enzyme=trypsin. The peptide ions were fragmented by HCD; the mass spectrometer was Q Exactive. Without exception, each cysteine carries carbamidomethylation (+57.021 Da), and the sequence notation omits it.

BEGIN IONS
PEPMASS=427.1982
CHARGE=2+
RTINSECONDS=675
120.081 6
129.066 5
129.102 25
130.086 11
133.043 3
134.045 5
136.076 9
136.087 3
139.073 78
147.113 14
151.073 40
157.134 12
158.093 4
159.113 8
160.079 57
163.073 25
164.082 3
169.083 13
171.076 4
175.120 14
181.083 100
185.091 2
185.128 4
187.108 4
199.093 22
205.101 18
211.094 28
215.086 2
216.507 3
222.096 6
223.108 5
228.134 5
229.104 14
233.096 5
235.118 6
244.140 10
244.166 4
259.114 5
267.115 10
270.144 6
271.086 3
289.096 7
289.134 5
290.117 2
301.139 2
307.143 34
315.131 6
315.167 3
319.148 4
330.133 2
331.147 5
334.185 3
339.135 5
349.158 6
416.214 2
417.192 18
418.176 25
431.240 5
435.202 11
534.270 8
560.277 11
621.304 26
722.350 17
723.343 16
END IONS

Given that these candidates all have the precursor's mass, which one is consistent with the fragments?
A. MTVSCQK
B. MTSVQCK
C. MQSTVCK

B, namely MTSVQCK.

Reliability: almost certain, 99%
What each peak is: 129.102 is y1-H2O, 130.086 is y1-NH3, 133.043 is C(cam) immonium, 147.113 is y1, 205.101 is a2, 215.086 is b2-H2O, 233.096 is b2, 289.134 is y2-H2O, 290.117 is y2-NH3, 307.143 is y2, 315.167 is internal SVQ, 416.214 is internal TSVQ, 417.192 is y3-H2O, 418.176 is y3-NH3, 435.202 is y3, 534.270 is y4, 621.304 is y5, 722.350 is y6